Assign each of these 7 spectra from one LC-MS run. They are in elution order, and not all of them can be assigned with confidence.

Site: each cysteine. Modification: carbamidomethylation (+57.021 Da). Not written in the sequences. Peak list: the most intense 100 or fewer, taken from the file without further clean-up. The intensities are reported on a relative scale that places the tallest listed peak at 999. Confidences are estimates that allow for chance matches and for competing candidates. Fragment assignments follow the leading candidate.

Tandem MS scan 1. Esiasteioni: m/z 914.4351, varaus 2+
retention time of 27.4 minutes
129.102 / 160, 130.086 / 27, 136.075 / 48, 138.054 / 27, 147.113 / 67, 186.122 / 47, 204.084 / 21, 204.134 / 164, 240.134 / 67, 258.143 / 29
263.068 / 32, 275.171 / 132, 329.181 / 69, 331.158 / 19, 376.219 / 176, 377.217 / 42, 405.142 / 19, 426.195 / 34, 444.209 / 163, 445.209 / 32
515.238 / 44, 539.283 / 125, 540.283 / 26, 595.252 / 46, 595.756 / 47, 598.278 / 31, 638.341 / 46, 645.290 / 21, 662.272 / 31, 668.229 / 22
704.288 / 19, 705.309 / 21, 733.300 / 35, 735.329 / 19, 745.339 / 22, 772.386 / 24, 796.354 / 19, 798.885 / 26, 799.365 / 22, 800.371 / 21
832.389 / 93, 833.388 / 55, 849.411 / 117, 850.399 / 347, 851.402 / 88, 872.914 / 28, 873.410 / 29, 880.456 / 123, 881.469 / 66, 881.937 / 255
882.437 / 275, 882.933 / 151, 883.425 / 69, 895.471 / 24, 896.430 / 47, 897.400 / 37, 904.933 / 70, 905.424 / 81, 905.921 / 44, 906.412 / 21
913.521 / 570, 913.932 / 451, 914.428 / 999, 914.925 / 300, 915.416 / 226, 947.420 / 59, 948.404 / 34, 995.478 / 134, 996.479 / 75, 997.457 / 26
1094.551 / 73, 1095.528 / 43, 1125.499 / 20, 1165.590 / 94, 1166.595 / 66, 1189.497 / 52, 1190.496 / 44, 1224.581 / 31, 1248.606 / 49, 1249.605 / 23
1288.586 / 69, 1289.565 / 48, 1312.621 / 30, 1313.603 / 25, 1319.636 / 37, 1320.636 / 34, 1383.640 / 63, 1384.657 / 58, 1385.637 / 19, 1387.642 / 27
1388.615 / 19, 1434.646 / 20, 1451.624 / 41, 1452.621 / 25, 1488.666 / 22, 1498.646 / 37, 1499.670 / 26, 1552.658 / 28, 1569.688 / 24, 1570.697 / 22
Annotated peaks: 147.113: y1 +K, 204.134: y2 +G, 275.171: y3 +A, 376.219: y4 +T, 539.283: y5 +Y, 638.341: y6 +V, 880.456: y9 +GGQ, 995.478: y10 +D, 1094.551: y11 +V, 1165.590: y12 +A, 1312.621: y13 +M(+15.99), 1383.640: y14 +A, 258.143: b2 +KE, 329.181: b3 +A, 444.209: b4 +D, 515.238: b5 +A, 662.272: b6 +M(+15.99), 832.389: b8 +AV, 947.420: b9 +D, 1189.497: b12 +GGQ, 595.252: b12^2, 1288.586: b13 +V, 1451.624: b14 +Y, 129.102: y1-18, 130.086: y1-17, 186.122: y2-18, 240.134: b2-18, 426.195: b4-18, 997.457: b11-64, 1224.581: b13-64, 1387.642: b14-64, 1434.646: b14-17, 881.937: p-64^2, 904.933: p-18^2, 905.424: p-17^2, 913.932: p^2, 405.142: int. ADAM(+15.99), 136.075: Y immonium, 445.209: b4 13C, 540.283: y5 13C, 595.756: b12^2 13C, 833.388: b8 13C, 882.437: p-64^2 13C, 882.933: p-64^2 13C2, 905.921: p-17^2 13C, 914.428: p^2 13C, 914.925: p^2 13C2, 996.479: y10 13C, 1166.595: y12 13C, 1190.496: b12 13C, 1452.621: b14 13C
Match: KEADAM(+15.99)AVDGGQVYTAGK isolated at M+1 99%
Theoretical neutral mass: 1825.8516 Da
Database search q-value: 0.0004

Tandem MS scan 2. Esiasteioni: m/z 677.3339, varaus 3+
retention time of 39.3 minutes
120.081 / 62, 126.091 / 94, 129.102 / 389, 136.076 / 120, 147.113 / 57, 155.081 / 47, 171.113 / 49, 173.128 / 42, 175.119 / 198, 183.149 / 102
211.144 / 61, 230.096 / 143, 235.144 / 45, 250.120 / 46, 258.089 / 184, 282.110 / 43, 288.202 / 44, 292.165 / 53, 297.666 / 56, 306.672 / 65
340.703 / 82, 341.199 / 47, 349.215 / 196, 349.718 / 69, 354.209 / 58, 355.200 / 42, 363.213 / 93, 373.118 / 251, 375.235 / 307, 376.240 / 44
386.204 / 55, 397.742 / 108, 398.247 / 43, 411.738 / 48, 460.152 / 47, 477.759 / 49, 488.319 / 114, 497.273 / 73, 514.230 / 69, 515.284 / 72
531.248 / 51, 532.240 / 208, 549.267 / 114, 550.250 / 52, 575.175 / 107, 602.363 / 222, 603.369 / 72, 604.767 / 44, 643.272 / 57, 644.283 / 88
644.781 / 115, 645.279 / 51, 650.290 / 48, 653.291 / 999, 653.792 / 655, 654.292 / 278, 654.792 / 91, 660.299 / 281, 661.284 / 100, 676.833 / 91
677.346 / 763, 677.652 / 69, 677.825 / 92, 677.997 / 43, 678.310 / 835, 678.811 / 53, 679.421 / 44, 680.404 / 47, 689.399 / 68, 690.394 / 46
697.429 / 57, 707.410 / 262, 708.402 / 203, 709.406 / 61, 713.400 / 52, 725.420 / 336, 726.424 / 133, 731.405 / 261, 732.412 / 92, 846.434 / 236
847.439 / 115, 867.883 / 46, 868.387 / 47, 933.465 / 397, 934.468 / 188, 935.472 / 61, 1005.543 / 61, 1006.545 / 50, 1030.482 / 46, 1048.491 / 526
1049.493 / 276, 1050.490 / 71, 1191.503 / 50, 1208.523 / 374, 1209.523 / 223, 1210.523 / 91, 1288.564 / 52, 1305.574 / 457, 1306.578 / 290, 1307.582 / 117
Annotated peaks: 175.119: y1 +R, 288.202: y2 +I, 375.235: y3 +S, 488.319: y4 +I, 602.363: y5 +N, 731.405: y6 +E, 846.434: y7 +D, 933.465: y8 +S, 1048.491: y9 +D, 1208.523: y10 +C, 604.767: y10^2, 1305.574: y11 +P, 653.291: y11^2, 171.113: b1 +(+42.01)-K, 515.284: b4 +KDT, 306.672: b5^2 +P, 725.420: b6 +L, 363.213: b6^2, 411.738: b7^2 +P, 549.267: b9^2 +CD, 650.290: b11^2 +SD, 713.400: y6-18, 1030.482: y9-18, 1191.503: y10-17, 644.283: y11-18^2, 644.781: y11-17^2, 497.273: b4-18, 297.666: b5-18^2, 707.410: b6-18, 354.209: b6-18^2, 697.429: a6, 183.149: int. PL-28, 211.144: int. PL, 230.096: int. PC-28, 258.089: int. PC, 373.118: int. PCD, 460.152: int. PCDS, 575.175: int. PCDSD, 376.240: y3 13C, 603.369: y5 13C, 645.279: y11-17^2 13C, 653.792: y11^2 13C, 654.292: y11^2 13C2, 654.792: y11^2 13C3, 726.424: b6 13C, 732.412: y6 13C, 847.439: y7 13C, 934.468: y8 13C, 935.472: y8 13C2, 1049.493: y9 13C, 1050.490: y9 13C2, 1209.523: y10 13C, 1210.523: y10 13C2, 1306.578: y11 13C, 1307.582: y11 13C2
Match: (+42.01)-KKDTPLPCDSDENISIR 85%
Theoretical neutral mass: 2028.9786 Da
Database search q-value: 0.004

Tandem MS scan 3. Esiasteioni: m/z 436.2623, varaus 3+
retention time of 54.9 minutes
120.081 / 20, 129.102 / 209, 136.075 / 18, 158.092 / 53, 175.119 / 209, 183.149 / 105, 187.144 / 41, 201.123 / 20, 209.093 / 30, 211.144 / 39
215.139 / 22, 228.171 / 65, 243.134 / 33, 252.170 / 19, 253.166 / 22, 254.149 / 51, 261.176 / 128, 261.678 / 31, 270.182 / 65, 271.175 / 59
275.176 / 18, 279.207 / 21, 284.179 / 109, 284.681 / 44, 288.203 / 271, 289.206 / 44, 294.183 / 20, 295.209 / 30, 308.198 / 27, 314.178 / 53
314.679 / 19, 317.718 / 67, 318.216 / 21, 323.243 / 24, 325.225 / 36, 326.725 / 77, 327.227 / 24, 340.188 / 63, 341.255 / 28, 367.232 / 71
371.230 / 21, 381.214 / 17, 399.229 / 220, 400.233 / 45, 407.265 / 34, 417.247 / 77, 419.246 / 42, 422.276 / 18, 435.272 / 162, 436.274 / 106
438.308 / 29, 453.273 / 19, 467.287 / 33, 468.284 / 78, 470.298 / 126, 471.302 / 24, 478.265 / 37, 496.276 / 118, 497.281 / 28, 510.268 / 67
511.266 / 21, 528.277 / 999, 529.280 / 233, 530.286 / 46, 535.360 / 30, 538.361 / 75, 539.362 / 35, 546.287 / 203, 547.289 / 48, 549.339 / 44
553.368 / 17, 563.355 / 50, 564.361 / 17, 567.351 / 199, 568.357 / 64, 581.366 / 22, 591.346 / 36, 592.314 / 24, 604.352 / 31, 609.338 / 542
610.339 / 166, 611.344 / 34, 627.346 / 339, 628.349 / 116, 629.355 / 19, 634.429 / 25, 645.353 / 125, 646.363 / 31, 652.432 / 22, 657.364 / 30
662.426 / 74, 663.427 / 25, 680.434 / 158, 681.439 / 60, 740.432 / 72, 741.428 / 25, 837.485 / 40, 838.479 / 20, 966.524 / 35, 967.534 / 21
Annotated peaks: -
Match: no peptide assigned

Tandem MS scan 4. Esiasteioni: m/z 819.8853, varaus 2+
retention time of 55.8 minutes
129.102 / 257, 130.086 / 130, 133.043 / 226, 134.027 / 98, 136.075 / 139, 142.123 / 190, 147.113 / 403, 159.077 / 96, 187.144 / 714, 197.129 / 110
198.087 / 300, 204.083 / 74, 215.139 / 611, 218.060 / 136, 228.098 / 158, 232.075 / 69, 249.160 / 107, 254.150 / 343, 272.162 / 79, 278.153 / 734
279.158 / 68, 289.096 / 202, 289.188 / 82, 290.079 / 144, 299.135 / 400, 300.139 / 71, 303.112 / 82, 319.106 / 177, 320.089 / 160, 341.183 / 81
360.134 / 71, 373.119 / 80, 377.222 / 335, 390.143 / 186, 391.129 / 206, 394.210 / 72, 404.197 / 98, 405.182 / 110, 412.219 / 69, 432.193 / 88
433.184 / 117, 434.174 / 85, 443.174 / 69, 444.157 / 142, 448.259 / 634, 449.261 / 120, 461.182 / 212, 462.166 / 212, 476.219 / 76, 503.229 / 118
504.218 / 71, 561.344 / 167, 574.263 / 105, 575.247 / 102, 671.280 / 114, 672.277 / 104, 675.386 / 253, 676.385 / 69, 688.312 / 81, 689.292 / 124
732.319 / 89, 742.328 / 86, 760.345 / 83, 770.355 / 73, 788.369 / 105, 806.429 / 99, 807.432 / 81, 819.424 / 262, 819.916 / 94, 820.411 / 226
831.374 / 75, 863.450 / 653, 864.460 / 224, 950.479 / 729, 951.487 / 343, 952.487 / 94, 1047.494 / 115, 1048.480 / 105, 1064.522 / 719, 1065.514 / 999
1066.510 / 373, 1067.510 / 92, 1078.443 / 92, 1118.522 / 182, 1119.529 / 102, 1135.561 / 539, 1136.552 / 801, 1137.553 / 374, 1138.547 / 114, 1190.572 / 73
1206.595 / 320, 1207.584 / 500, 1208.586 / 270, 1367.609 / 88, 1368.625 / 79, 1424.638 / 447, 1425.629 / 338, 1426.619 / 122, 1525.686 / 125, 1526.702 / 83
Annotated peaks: 147.113: y1 +K, 278.153: y2 +M, 377.222: y3 +V, 448.259: y4 +A, 561.344: y5 +I, 675.386: y6 +N, 806.429: y7 +M, 863.450: y8 +G, 950.479: y9 +S, 1065.514: y10 +N(+0.98), 1136.552: y11 +A, 1207.584: y12 +A, 1367.609: y13 +C, 1424.638: y14 +G, 1525.686: y15 +T, 215.139: b2 +IT, 272.162: b3 +G, 432.193: b4 +C, 503.229: b5 +A, 574.263: b6 +A, 689.292: b7 +N(+0.98), 1078.443: b11, 129.102: y1-18, 130.086: y1-17, 1047.494: y10-18, 1048.480: y10-17, 1118.522: y11-18, 1190.572: y12-17, 197.129: b2-18, 254.150: b3-18, 671.280: b7-18, 187.144: a2, 404.197: a4, 159.077: int. TG, 218.060: int. GC, 232.075: int. CA, 289.096: int. GCA, 303.112: int. CAA, 319.106: int. TGC, 360.134: int. GCAA, 390.143: int. TGCA, 391.129: int. N(+0.98)SGM, 133.043: C(cam) immonium, 279.158: y2 13C, 449.261: y4 13C, 676.385: y6 13C, 807.432: y7 13C, 864.460: y8 13C, 951.487: y9 13C, 952.487: y9 13C2, 1066.510: y10 13C, 1067.510: y10 13C2, 1119.529: y11-18 13C, 1137.553: y11 13C, 1138.547: y11 13C2, 1208.586: y12 13C, 1425.629: y14 13C, 1526.702: y15 13C
Match: ITGCAAN(+0.98)SGMNIAVMK 98%
Theoretical neutral mass: 1637.7575 Da
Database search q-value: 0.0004

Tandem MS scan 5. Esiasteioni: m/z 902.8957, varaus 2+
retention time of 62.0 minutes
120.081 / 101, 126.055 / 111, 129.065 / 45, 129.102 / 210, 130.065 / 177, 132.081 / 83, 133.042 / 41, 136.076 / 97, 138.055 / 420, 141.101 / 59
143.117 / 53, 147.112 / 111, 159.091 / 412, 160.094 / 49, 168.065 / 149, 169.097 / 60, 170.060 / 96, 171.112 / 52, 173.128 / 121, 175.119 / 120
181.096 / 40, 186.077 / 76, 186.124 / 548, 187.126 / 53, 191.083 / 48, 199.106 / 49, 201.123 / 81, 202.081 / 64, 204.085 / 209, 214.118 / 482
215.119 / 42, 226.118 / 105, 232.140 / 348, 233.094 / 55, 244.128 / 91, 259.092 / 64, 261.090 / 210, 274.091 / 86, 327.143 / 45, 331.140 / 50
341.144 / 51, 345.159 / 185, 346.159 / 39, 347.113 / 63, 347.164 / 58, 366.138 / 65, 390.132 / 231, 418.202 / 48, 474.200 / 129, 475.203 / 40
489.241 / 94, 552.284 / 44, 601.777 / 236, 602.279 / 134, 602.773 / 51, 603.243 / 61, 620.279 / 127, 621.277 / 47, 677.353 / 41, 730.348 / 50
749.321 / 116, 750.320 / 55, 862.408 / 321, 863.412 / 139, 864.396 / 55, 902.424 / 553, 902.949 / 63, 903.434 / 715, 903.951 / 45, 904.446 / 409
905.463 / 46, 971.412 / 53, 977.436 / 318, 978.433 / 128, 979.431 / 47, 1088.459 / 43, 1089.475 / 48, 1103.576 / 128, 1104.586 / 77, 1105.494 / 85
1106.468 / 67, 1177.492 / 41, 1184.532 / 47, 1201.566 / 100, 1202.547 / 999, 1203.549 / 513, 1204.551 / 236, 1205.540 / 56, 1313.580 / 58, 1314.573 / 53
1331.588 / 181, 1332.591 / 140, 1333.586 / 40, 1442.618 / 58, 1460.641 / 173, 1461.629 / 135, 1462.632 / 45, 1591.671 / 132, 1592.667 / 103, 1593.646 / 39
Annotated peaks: 175.119: y1 +R, 232.140: y2 +G, 347.164: y3 +D, 418.202: y4 +A, 489.241: y5 +A, 620.279: y6 +M, 749.321: y7 +E, 862.408: y8 +L, 977.436: y9 +N(+0.98), 1105.494: y10 +Q, 1202.547: y11 +P, 601.777: y11^2, 1331.588: y12 +E, 1460.641: y13 +E, 1591.671: y14 +M, 214.118: b2 +NV, 345.159: b3 +M, 474.200: b4 +E, 603.243: b5 +E, 1088.459: y10-17, 1184.532: y11-18, 1313.580: y12-18, 1442.618: y13-18, 186.124: a2, 226.118: int. PQ, 233.094: int. ME-28, 259.092: int. EE, 261.090: int. ME, 341.144: int. PQN(+0.98), 390.132: int. MEE, 187.126: a2 13C, 215.119: b2 13C, 346.159: b3 13C, 475.203: b4 13C, 602.279: y11^2 13C, 621.277: y6 13C, 750.320: y7 13C, 863.412: y8 13C, 978.433: y9 13C, 979.431: y9 13C2, 1203.549: y11 13C, 1204.551: y11 13C2, 1314.573: y12-18 13C, 1332.591: y12 13C, 1333.586: y12 13C2, 1592.667: y14 13C
Match: NVMEEPQN(+0.98)LEMAADGR 95%
Theoretical neutral mass: 1803.7767 Da
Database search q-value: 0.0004

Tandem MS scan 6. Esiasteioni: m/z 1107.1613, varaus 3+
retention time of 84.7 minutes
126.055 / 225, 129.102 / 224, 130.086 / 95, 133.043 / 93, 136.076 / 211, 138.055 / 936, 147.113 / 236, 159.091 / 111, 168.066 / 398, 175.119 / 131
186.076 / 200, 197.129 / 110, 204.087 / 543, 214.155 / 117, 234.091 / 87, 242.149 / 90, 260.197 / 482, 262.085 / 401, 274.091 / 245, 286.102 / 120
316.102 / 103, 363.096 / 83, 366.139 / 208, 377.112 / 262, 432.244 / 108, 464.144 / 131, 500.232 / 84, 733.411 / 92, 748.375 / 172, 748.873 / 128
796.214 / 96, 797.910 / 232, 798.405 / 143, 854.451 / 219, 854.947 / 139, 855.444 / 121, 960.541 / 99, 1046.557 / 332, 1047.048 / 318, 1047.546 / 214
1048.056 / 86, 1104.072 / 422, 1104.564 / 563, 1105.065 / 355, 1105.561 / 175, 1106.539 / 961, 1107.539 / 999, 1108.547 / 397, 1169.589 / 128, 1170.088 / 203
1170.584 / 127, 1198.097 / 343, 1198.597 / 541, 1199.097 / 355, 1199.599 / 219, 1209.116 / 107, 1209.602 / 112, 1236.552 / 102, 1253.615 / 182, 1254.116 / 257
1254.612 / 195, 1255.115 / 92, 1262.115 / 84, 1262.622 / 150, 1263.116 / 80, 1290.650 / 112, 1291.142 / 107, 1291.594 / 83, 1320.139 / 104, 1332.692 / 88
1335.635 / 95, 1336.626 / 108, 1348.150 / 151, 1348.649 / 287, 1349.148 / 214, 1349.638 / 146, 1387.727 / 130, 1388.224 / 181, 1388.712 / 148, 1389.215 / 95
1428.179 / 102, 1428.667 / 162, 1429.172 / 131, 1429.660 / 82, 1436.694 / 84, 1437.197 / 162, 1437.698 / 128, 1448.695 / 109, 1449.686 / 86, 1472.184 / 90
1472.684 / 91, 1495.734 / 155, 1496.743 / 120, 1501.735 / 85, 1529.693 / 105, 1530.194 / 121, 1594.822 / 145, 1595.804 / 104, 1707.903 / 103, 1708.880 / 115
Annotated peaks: 147.113: y1 +K, 260.197: y2 +I, 432.244: y4 +GD, 733.411: y7 +TSL, 1332.692: y12, 1495.734: y13 +Y, 748.375: y13^2, 1594.822: y14 +V, 797.910: y14^2, 1707.903: y15 +I, 854.451: y15^2, 960.541: y17^2 +LV, 1046.557: y19^2 +GD, 1104.072: y20^2 +N(+0.98), 1169.589: y21^2 +M, 1198.097: y22^2 +G, 1262.115: y23^2 +Q, 1348.150: y25^2 +GD, 1428.179: y26^2 +C, 262.085: b2 +TC, 377.112: b3 +D, 464.144: b4 +S, 796.214: b7 +CGD, 129.102: y1-18, 130.086: y1-17, 1253.615: y23-17^2, 234.091: a2, 363.096: int. CDS, 133.043: C(cam) immonium, 136.076: Y immonium, 748.873: y13^2 13C, 798.405: y14^2 13C, 854.947: y15^2 13C, 855.444: y15^2 13C2, 1104.564: y20^2 13C, 1105.065: y20^2 13C2, 1105.561: y20^2 13C3, 1170.088: y21^2 13C, 1170.584: y21^2 13C2, 1198.597: y22^2 13C, 1199.097: y22^2 13C2, 1199.599: y22^2 13C3, 1254.116: y23-17^2 13C, 1254.612: y23-17^2 13C2, 1255.115: y23-17^2 13C3, 1262.622: y23^2 13C, 1263.116: y23^2 13C2, 1348.649: y25^2 13C, 1349.148: y25^2 13C2, 1349.638: y25^2 13C3, 1496.743: y13 13C
Match: TCDSCGDQGMN(+0.98)GDLVIVYDVNRDTSLGDIK isolated at M+1 90%
Theoretical neutral mass: 3317.4486 Da

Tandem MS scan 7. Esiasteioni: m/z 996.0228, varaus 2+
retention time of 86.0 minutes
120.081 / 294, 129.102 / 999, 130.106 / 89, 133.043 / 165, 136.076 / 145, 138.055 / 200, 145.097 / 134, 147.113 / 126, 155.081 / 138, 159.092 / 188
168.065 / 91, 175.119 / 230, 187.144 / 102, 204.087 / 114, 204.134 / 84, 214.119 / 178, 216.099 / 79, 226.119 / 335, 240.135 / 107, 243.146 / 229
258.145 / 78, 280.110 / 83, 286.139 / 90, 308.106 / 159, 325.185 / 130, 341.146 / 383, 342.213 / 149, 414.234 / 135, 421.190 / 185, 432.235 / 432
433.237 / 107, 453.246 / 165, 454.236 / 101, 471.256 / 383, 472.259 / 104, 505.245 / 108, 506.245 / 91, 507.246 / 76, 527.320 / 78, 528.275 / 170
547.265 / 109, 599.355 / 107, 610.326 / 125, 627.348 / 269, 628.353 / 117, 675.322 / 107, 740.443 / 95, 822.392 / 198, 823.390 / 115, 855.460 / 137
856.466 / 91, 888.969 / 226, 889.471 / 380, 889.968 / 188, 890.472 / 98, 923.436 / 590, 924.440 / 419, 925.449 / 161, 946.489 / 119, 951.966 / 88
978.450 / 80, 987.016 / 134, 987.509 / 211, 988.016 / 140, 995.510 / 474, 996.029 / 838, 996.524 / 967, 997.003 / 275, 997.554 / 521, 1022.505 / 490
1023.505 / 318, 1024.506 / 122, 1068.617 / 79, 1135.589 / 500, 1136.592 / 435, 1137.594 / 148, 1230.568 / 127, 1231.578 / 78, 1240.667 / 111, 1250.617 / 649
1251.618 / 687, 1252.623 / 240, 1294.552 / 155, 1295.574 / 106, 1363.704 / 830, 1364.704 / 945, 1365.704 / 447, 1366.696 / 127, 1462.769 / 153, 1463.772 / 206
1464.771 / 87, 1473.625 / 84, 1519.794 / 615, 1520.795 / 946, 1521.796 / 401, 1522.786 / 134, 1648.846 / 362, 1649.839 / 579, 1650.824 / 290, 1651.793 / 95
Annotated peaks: 175.119: y1 +R, 432.235: y3 +WA, 547.265: y4 +D, 675.322: y5 +Q, 822.392: y6 +F, 923.436: y7 +T, 1022.505: y8 +V, 1135.589: y9 +L, 1250.617: y10 +D, 1363.704: y11 +L, 1462.769: y12 +V, 1519.794: y13 +G, 1648.846: y14 +E, 888.969: y15^2 +K, 214.119: b2 +VN, 342.213: b3 +K, 471.256: b4 +E, 528.275: b5 +G, 627.348: b6 +V, 855.460: b8 +LD, 325.185: b3-17, 453.246: b4-18, 454.236: b4-17, 610.326: b6-17, 599.355: a6, 987.016: p-17^2, 240.135: int. KE-18, 243.146: int. NK, 258.145: int. KE, 286.139: int. EGV, 414.234: int. KEGV, 120.081: F immonium, 159.092: W immonium, 433.237: y3 13C, 472.259: b4 13C, 628.353: b6 13C, 823.390: y6 13C, 856.466: b8 13C, 889.471: y15^2 13C, 889.968: y15^2 13C2, 890.472: y15^2 13C3, 924.440: y7 13C, 925.449: y7 13C2, 987.509: p-17^2 13C, 988.016: p-17^2 13C2, 1023.505: y8 13C, 1024.506: y8 13C2, 1136.592: y9 13C, 1137.594: y9 13C2, 1251.618: y10 13C, 1252.623: y10 13C2, 1364.704: y11 13C, 1365.704: y11 13C2, 1366.696: y11 13C3, 1463.772: y12 13C, 1464.771: y12 13C2, 1520.795: y13 13C, 1521.796: y13 13C2, 1649.839: y14 13C
Match: VNKEGVLDLVTFQDWAR isolated at M+1 99%
Theoretical neutral mass: 1989.0320 Da
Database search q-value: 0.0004

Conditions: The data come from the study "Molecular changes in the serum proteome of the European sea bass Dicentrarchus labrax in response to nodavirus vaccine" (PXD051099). The sample was sourced from Dicentrarchus labrax. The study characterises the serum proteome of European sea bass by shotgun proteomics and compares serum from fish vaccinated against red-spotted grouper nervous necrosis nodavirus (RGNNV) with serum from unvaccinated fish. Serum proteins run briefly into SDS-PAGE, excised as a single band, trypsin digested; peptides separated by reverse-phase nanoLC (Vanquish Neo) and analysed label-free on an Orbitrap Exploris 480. Sample details: material: blood serum. Digestion protease: trypsin. The data come from Orbitrap Exploris 480.